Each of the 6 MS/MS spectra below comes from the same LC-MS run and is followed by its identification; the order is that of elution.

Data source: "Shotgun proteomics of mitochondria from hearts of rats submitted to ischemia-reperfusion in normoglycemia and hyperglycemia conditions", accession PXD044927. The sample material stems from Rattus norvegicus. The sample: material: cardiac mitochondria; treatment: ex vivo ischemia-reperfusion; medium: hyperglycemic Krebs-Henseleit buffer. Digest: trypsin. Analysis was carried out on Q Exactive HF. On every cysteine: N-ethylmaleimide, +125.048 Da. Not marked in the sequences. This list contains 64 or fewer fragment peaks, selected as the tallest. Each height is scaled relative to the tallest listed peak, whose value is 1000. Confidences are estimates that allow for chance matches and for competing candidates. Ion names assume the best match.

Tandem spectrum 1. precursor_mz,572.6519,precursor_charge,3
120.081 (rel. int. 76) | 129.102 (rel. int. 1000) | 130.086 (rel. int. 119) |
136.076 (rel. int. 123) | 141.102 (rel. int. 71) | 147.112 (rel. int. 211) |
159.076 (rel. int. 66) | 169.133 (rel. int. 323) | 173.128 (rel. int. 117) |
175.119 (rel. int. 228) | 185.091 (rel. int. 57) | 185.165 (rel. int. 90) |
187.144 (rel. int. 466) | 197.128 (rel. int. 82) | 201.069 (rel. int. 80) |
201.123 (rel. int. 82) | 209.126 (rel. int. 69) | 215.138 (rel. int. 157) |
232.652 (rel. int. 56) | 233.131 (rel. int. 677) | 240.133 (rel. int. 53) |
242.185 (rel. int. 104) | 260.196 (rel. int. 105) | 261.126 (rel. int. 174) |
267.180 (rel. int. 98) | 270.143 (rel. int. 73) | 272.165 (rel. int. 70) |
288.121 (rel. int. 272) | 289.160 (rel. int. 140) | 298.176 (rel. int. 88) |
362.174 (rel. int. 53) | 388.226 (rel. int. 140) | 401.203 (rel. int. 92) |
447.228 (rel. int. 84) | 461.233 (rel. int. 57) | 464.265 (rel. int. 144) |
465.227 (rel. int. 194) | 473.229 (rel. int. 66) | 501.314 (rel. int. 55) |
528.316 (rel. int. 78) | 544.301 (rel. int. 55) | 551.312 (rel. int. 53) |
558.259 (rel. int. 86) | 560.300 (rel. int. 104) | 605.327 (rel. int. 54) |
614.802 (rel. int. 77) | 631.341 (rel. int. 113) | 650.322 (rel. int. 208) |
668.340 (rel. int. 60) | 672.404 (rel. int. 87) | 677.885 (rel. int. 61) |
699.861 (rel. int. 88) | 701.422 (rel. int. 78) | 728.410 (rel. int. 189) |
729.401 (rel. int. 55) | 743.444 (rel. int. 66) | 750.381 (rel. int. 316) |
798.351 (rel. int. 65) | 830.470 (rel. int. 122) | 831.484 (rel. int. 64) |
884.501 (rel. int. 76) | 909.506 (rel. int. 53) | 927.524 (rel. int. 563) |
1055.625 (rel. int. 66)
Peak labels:
147.112  y(1)
260.196  y(2)
672.404  y(6)
743.444  y(7)
830.470  y(8)
927.524  y(9)
464.265  y(9)^2
1055.625  y(10)
528.316  y(10)^2
677.885  y(13)^2
728.410  y(14)^2
261.126  b(2)
362.174  b(3)
129.102  y(1)-H2O
130.086  y(1)-NH3
242.185  y(2)-H2O
909.506  y(9)-H2O
197.128  b(2)-CH4SO
298.176  b(3)-CH4SO
233.131  a(2)
288.121  int(TGE)
401.203  int(ITGE)
Peptide: M[Oxidation]ITGEIKPSAGQVQLK
ID confidence: 99%

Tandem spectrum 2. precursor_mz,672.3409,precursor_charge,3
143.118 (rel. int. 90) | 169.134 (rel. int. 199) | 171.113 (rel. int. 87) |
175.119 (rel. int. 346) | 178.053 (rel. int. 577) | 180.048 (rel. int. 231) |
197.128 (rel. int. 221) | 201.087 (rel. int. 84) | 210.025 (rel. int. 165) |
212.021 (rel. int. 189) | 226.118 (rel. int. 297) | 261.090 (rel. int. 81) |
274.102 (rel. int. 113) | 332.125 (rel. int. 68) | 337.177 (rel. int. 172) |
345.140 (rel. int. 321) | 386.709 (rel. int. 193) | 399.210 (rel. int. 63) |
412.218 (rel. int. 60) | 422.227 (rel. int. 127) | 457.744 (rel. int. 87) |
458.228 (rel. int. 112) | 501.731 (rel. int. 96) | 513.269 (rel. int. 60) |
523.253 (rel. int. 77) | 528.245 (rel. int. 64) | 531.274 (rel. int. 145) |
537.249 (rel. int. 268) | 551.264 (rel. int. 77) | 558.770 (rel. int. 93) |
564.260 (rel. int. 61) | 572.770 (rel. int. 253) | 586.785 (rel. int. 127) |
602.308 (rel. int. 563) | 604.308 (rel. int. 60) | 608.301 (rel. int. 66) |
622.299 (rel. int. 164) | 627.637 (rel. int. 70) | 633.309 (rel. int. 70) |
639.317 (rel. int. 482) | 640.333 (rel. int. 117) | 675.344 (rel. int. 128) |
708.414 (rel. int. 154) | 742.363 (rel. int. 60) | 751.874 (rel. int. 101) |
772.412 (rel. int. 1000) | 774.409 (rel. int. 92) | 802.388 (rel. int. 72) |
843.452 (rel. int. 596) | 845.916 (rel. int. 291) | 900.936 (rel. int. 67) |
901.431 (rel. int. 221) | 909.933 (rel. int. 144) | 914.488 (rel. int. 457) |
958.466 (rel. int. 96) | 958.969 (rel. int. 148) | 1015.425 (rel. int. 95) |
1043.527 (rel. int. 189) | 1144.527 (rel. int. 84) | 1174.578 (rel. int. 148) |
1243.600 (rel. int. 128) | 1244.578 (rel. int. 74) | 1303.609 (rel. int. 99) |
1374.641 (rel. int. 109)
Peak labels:
175.119  y(1)
531.274  y(3)
602.308  y(4)
337.177  y(5)^2
772.412  y(6)
386.709  y(6)^2
843.452  y(7)
422.227  y(7)^2
914.488  y(8)
457.744  y(8)^2
1043.527  y(9)
1174.578  y(10)
1303.609  y(11)
1374.641  y(12)
751.874  y(13)^2
802.388  y(14)^2
845.916  y(15)^2
909.933  y(16)^2
958.466  y(17)^2
639.317  y(17)^3
197.128  b(2)
412.218  b(4)
513.269  b(5)
551.264  b(10)^2
586.785  b(11)^2
1243.600  b(12)
622.299  b(12)^2
900.936  y(16)-H2O^2
901.431  y(16)-NH3^2
169.134  a(2)
143.118  int(AV-CO)
171.113  int(AV)
201.087  int(AE)
226.118  int(PQ)
261.090  int(EM)
332.125  int(AEM)
958.969  y(17)^2+i
Peptide: VPQSTKAEMEAAVAACKR
ID confidence: 99%

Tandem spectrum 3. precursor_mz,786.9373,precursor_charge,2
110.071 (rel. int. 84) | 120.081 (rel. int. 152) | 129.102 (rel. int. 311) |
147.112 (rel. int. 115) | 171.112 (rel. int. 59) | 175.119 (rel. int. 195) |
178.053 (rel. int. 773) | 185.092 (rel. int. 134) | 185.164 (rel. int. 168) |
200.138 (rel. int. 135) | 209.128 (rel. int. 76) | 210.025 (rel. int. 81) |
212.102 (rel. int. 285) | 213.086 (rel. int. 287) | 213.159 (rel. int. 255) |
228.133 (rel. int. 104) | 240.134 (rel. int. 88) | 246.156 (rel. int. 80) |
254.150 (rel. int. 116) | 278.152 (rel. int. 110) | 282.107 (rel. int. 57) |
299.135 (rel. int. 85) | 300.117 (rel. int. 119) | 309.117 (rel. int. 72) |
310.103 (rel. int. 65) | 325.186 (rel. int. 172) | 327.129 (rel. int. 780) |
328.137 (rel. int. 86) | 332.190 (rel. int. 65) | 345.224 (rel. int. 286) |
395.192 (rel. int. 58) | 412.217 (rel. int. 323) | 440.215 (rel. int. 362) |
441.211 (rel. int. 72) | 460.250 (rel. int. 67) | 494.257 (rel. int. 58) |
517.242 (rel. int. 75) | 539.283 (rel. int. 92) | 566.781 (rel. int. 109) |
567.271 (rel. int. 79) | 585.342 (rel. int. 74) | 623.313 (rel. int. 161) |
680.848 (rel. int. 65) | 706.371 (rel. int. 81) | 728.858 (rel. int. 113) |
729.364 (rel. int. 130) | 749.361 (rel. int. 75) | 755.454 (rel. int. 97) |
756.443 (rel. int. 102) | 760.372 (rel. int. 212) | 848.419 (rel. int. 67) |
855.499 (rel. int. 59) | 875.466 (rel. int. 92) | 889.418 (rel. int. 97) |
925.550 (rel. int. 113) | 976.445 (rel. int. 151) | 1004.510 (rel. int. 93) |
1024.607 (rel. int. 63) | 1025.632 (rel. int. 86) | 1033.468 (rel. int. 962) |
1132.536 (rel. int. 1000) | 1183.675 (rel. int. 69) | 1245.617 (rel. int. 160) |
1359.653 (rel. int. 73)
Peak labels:
147.112  y(1)
278.152  y(2)
875.466  y(9)
1004.510  y(10)
680.848  y(13)^2
213.159  b(2)
129.102  y(1)-H2O
185.164  a(2)
Peptide: VLVEKEGEAGIAVMK
ID confidence: 90%

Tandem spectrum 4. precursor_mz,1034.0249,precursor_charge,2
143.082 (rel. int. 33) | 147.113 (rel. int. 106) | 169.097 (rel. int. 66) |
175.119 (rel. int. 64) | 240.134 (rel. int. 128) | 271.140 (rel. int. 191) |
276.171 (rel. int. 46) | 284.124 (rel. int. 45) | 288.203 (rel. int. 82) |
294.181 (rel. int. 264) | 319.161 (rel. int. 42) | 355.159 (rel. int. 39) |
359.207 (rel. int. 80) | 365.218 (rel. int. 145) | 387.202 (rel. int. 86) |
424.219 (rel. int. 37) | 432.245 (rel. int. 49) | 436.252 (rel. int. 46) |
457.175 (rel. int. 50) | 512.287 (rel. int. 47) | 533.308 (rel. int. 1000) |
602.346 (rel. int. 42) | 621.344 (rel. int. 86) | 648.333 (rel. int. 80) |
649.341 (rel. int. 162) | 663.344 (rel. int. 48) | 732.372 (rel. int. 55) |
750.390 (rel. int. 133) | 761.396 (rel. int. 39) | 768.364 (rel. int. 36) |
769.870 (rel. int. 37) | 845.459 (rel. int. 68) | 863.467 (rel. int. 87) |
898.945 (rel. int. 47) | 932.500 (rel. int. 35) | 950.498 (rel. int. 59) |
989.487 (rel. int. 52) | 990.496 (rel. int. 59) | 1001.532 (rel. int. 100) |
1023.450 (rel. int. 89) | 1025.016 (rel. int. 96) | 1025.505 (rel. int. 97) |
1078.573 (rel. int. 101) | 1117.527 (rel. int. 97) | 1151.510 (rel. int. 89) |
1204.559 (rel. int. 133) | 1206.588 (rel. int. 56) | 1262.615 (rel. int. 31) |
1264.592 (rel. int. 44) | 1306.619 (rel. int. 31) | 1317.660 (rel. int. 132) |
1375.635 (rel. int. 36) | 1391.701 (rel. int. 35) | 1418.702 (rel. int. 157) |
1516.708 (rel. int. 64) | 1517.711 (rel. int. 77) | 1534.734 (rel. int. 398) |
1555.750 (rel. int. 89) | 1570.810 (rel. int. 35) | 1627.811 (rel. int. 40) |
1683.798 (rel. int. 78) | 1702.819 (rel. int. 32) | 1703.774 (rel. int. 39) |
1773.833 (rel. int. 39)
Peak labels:
147.113  y(1)
294.181  y(2)
365.218  y(3)
436.252  y(4)
533.308  y(5)
648.333  y(6)
989.487  y(8)
1117.527  y(10)
1204.559  y(11)
1317.660  y(12)
1418.702  y(13)
1555.750  y(14)
1683.798  y(16)
898.945  y(17)^2
143.082  b(2)
271.140  b(3)
512.287  b(6)
649.341  b(7)
750.390  b(8)
863.467  b(9)
950.498  b(10)
1078.573  b(12)
1306.619  b(13)
1534.734  b(15)
1702.819  b(17)
1773.833  b(18)
276.171  y(2)-H2O
769.870  y(14)-NH3^2
424.219  b(5)-NH3
732.372  b(8)-H2O
845.459  b(9)-H2O
932.500  b(10)-H2O
990.496  b(11)-NH3
1516.708  b(15)-H2O
1517.711  b(15)-NH3
621.344  a(7)
1025.016  precursor-H2O^2
1025.505  precursor-NH3^2
169.097  int(PA)
240.134  int(PAA)
284.124  int(DPA)
355.159  int(DPAA)
387.202  int(PAAF)
457.175  int(CLD)
Peptide: AAQIGAHTLSGACLDPAAFK
ID confidence: 99%

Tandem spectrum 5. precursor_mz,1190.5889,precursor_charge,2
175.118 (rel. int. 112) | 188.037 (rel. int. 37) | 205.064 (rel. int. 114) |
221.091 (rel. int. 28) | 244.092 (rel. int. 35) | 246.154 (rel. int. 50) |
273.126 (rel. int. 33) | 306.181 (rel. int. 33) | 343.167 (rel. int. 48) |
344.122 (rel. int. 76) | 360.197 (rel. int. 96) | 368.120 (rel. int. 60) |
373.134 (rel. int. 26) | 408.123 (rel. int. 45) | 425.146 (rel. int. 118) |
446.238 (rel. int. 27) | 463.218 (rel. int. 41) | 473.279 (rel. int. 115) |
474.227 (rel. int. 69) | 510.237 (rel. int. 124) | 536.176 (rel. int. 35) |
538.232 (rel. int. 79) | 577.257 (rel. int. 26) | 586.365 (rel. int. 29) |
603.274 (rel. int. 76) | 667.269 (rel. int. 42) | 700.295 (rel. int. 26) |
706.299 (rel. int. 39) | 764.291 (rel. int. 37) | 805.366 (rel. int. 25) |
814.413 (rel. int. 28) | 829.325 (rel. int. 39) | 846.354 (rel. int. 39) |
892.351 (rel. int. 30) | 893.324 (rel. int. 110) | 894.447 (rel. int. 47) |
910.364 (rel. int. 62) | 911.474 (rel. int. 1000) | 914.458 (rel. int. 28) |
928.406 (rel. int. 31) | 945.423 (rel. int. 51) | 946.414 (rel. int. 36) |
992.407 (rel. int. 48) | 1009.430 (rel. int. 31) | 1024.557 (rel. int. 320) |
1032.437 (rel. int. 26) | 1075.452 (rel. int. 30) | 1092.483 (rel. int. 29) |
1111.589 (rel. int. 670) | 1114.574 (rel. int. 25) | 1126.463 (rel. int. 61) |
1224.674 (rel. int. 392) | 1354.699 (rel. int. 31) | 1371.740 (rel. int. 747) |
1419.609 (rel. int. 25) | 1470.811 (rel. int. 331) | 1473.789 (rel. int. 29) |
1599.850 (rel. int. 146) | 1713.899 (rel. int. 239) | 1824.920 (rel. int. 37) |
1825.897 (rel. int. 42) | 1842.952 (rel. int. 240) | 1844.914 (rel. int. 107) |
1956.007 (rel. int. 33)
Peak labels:
175.118  y(1)
246.154  y(2)
360.197  y(3)
473.279  y(4)
586.365  y(5)
814.413  y(6)
911.474  y(7)
1024.557  y(8)
1111.589  y(9)
1224.674  y(10)
1371.740  y(11)
1470.811  y(12)
1599.850  y(13)
1713.899  y(14)
1842.952  y(15)
1956.007  y(16)
205.064  b(2)
368.120  b(3)
425.146  b(4)
538.232  b(5)
667.269  b(6)
910.364  b(8)
1009.430  b(9)
343.167  y(3)-NH3
894.447  y(7)-NH3
1354.699  y(11)-NH3
1824.920  y(15)-H2O
1825.897  y(15)-NH3
603.274  b(6)-CH4SO
764.291  b(7)-NH3
892.351  b(8)-H2O
893.324  b(8)-NH3
945.423  b(9)-CH4SO
992.407  b(9)-NH3
510.237  a(5)
221.091  int(YG)
244.092  int(EN)
373.134  int(ENE)
463.218  int(YGIE)
Peptide: GM[Oxidation]YGIENEVFLSLPCILNAR
ID confidence: 99%

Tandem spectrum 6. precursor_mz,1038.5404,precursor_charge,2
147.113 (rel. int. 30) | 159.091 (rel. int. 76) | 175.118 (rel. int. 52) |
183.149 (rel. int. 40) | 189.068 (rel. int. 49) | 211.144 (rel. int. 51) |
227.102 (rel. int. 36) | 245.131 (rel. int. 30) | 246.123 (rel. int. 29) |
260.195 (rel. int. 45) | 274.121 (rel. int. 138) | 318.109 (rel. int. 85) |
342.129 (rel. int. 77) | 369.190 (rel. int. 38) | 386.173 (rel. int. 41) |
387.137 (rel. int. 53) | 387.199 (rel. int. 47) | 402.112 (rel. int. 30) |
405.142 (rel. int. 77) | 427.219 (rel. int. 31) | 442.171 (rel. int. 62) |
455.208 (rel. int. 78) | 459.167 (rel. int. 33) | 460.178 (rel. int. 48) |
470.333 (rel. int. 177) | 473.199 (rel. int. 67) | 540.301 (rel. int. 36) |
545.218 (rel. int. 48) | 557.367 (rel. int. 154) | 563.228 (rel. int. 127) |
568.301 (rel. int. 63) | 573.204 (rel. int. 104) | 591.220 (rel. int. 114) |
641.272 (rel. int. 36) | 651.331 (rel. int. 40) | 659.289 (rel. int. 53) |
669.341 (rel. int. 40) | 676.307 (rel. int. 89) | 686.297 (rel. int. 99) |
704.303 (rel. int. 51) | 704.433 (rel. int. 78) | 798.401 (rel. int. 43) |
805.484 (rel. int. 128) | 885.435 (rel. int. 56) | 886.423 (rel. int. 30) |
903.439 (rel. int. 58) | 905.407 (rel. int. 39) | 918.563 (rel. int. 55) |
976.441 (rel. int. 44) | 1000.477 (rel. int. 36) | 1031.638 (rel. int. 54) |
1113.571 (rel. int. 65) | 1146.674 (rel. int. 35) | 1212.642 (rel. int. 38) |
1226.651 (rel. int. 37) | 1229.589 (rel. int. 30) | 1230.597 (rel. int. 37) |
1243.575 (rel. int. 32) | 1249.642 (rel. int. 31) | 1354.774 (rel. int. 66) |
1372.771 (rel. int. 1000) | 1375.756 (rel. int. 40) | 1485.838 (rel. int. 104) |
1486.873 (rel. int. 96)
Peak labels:
147.113  y(1)
260.195  y(2)
470.333  y(4)
557.367  y(5)
704.433  y(6)
805.484  y(7)
918.563  y(8)
1031.638  y(9)
1146.674  y(10)
1372.771  y(12)
1485.838  y(13)
189.068  b(2)
318.109  b(3)
405.142  b(4)
591.220  b(5)
704.303  b(6)
1354.774  y(12)-H2O
387.137  b(4)-H2O
573.204  b(5)-H2O
686.297  b(6)-H2O
563.228  a(5)
676.307  a(6)
183.149  int(IP-CO)
211.144  int(IP)
227.102  int(PE)
342.129  int(PED)
369.190  int(SWI-H2O)
387.199  int(SWI)
460.178  int(GESW)
669.341  int(PEDLLT)
159.091  imm(W)
Peptide: MGESWIPEDLLTFSPILK
ID confidence: 99%